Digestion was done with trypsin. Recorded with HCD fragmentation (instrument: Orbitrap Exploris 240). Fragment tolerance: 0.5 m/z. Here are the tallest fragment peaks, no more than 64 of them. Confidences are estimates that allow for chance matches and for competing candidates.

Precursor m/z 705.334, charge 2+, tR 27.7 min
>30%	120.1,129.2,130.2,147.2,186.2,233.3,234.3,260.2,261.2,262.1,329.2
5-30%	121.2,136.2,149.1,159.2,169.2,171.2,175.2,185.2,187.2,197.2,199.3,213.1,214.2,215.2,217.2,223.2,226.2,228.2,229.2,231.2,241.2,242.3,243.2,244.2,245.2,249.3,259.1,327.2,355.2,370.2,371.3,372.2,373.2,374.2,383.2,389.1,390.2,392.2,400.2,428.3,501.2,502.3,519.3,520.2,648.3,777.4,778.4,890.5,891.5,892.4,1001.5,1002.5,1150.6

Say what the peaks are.
147.2 is y1 +K | 390.2 is y3 +EN | 519.3 is y4 +E | 648.3 is y5 +E | 777.4 is y6 +E | 890.5 is y7 +I | 392.2 is b3 +FLM | 891.5 is b7 | 129.2 is y1-18 | 372.2 is y3-18 | 373.2 is y3-17 | 1001.5 is y8-17 | 1002.5 is b8-18 | 233.3 is a2 | 243.2 is b2-18 or y2-18 | 244.2 is y2-17 or b2-17 | 261.2 is y2 or b2 | 892.4 is b7 isotope

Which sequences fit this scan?
FLMQIEEEENK
Conf.: 0.99

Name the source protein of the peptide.
Mitochondrial import inner membrane translocase subunit TIM50 (408569, A0A7M7R525), residues 356 to 366.